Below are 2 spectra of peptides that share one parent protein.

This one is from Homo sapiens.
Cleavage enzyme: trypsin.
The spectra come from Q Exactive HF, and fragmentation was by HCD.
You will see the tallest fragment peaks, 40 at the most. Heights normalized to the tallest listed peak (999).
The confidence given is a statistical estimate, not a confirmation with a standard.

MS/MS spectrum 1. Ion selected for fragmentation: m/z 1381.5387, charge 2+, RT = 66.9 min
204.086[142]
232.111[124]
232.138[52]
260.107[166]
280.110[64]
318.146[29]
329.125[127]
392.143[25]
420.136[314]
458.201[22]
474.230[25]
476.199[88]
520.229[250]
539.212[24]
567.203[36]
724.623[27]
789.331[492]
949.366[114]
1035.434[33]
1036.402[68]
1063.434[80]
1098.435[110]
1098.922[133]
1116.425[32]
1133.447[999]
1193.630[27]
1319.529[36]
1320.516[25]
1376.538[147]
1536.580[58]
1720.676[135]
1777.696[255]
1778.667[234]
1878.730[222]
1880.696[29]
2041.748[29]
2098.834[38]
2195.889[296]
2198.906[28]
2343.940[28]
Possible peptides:
1) C[+57.0215]VC[+57.0215]FPGYTGPSC[+57.0215]GWPSC[+57.0215]PGDC[+57.0215]QGR - near certain, 99%
Peaks accounted for:
m/z 1133.447: y10
m/z 789.331: y7
m/z 420.136: b3
m/z 2195.889: y20
m/z 1777.696: y16
m/z 520.229: y4
m/z 1878.730: y17
m/z 260.107: b2
m/z 1376.538: y12
m/z 1720.676: y15
m/z 232.111: a2
m/z 949.366: y8
m/z 1098.435: y20++
m/z 1036.402: y9
m/z 1536.580: y13
m/z 232.138: y2
m/z 2098.834: y19
m/z 1319.529: y11
m/z 567.203: b4
m/z 1116.425: y10-NH3
m/z 318.146: internal PGY
m/z 392.143: a3
m/z 539.212: a4

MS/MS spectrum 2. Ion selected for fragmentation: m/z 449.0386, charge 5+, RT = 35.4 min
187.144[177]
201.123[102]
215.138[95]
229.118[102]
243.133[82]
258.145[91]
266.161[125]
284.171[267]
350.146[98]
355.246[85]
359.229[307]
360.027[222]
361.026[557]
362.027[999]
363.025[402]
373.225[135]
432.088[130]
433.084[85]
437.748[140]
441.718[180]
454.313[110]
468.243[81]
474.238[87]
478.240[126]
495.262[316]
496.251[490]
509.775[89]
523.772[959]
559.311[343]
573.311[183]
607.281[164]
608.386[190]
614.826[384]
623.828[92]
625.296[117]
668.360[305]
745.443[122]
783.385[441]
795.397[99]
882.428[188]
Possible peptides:
1) VVRVPGHEDGVTISGLEPDHK - near certain, 99%
Peaks accounted for:
m/z 523.772: b10++
m/z 496.251: y4
m/z 614.826: b12-H2O++
m/z 495.262: b9++
m/z 284.171: y2
m/z 608.386: b6
m/z 882.428: y8
m/z 573.311: b11++
m/z 441.718: y8++
m/z 187.144: internal TI-CO
m/z 607.281: y5-H2O
m/z 437.748: b8++
m/z 373.225: b7++
m/z 478.240: y4-H2O
m/z 266.161: y2-H2O
m/z 745.443: b7
m/z 625.296: y5
m/z 454.313: b4
m/z 201.123: internal VT
m/z 795.397: y7
m/z 350.146: internal PDH
m/z 215.138: internal TI
m/z 623.828: b12++
m/z 258.145: internal GVT
m/z 355.246: b3
m/z 243.133: internal LE

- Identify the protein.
  Tenascin-X (TNXB, P22105).